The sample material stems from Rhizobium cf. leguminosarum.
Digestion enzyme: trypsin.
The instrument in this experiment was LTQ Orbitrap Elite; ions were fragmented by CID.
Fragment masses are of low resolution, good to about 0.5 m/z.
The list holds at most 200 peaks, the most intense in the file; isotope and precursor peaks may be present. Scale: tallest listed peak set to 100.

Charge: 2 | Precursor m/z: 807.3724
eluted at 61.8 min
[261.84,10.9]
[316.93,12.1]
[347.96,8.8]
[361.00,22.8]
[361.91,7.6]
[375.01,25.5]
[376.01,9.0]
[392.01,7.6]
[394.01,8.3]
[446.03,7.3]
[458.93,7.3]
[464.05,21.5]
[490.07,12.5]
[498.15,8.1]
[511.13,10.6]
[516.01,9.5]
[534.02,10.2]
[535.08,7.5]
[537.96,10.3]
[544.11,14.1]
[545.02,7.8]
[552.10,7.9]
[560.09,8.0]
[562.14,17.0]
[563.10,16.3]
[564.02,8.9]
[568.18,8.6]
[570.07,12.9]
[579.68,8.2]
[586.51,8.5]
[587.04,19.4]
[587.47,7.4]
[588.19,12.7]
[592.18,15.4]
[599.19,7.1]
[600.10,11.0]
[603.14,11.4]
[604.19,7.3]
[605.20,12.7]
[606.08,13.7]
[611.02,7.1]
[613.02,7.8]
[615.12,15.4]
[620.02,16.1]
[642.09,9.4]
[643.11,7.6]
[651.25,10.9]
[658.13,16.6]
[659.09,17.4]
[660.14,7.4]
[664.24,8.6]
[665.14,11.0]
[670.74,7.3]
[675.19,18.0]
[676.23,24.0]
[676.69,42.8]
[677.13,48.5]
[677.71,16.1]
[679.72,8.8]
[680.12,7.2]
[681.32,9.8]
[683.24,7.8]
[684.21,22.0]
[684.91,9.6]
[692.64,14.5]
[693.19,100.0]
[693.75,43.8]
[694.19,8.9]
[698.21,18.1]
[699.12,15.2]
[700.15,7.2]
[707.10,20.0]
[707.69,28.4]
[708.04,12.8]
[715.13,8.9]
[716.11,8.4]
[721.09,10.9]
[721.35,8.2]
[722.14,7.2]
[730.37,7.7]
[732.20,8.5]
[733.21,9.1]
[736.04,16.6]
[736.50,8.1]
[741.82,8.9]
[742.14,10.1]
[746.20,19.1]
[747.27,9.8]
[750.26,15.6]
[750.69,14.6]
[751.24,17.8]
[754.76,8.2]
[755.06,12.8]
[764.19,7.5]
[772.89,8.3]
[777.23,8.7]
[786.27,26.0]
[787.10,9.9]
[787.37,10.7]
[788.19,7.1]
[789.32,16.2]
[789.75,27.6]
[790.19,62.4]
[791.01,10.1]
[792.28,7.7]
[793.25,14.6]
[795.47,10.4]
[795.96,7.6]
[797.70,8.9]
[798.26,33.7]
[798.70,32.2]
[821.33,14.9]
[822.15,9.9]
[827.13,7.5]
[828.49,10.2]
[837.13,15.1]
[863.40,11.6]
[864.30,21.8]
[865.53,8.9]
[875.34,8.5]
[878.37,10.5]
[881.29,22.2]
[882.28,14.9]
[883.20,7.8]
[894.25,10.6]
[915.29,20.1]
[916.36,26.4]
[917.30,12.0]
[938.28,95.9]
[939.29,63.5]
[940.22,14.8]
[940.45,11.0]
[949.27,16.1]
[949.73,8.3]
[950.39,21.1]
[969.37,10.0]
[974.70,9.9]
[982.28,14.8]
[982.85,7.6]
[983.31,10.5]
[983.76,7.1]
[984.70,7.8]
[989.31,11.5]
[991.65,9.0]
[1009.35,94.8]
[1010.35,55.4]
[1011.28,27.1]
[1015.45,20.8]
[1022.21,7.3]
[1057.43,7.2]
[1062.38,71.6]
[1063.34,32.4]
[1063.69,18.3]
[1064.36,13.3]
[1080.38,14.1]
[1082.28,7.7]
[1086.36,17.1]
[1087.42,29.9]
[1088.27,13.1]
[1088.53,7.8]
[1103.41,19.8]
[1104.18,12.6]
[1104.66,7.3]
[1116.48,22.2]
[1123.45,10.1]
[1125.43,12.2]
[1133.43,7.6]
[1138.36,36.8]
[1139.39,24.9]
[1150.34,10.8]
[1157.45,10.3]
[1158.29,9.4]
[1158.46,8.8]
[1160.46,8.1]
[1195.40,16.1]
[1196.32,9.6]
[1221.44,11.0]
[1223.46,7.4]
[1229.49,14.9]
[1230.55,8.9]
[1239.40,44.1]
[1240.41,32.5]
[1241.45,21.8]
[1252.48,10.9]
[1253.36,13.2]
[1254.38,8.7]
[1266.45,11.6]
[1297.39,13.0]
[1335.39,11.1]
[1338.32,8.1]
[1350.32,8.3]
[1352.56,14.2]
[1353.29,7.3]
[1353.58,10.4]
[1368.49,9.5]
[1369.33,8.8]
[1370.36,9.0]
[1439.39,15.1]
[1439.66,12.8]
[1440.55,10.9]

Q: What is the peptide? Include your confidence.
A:
  NFLTEAGC[Carbamidomethyl]EQFAAR, 99%

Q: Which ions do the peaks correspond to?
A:
y8+: 938.28
y9+: 1009.35
y8+ M+1: 939.29
y9+ M+1: 1010.35
y12++: 677.13
y11+: 1239.40
y10+: 1138.36
precursor-H2O++: 798.26
y11+ M+1: 1240.41
b3+: 375.01
y10+ M+1: 1139.39
b6+: 676.23
y7+: 881.29
y7-NH3+: 864.30
y4+: 464.05
b6-NH3+: 659.09
y5+: 592.18
y7+ M+1: 882.28
y12+: 1352.56
b11+: 1297.39
b5+: 605.20
y11-H2O+: 1221.44
b10+: 1150.34
b12+: 1368.49
b7+: 733.21
b3+ M+1: 376.01
b12+ M+1: 1369.33
b10-NH3+: 1133.43
b6-NH3+ M+1: 660.14
b9+: 1022.21